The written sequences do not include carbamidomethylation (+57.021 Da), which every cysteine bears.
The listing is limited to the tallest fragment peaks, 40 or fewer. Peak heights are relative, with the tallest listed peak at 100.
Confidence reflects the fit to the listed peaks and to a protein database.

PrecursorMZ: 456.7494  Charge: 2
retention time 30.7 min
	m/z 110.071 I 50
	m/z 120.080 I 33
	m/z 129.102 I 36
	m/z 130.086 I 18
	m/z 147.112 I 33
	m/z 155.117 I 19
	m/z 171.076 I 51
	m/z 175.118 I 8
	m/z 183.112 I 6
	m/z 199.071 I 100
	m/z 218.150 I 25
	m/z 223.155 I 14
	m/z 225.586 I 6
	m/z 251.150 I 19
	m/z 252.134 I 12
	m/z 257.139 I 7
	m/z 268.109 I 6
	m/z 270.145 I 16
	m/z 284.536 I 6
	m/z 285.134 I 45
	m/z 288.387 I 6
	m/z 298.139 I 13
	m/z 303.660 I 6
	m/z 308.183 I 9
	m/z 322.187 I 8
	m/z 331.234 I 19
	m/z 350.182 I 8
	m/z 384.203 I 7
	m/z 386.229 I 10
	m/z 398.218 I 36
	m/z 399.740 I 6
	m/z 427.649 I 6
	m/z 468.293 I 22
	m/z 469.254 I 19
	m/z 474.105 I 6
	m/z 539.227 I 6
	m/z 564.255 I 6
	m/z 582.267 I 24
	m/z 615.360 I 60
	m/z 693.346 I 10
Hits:
1. (+26)-DGVFHIAK (confidence 85%)
Modifications: an acetaldehyde adduct on the N-terminus
Mass error: -2.5 ppm
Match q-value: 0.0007
Source protein: Triosephosphate isomerase (tpiA, A5FE44)
Protein positions: 149-156
Measured neutral mass: 911.484 Da
Stretches of unproven order: none
Peak assignments: immonium H at 110.071, immonium F at 120.080, y1-H2O at 129.102, y1-NH3 at 130.086, y1 at 147.112, a2 at 171.076, b2 at 199.071, y2 at 218.150, int. HI-CO at 223.155, int. HI at 251.150, int. FH-CO at 257.139, a3 at 270.145, int. FH at 285.134, b3 at 298.139, y5 2+ at 308.183, int. HIA at 322.187, y3 at 331.234, int. VFH at 384.203, y7 2+ at 386.229, int. FHI at 398.218, y4 at 468.293, int. FHIA at 469.254, b5-H2O at 564.255, b5 at 582.267, y5 at 615.360

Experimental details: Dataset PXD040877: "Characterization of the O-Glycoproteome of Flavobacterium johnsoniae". The biological material was derived from Flavobacterium johnsoniae UW101. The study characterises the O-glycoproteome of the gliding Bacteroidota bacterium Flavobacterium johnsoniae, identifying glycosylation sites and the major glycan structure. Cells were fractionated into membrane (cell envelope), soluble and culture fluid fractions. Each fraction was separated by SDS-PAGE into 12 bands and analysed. Experimental condition: strain: UW101; extract: SDS-PAGE gel bands, trypsin digest. Enzyme used for proteolysis: trypsin. Source instrument: Orbitrap Fusion Lumos.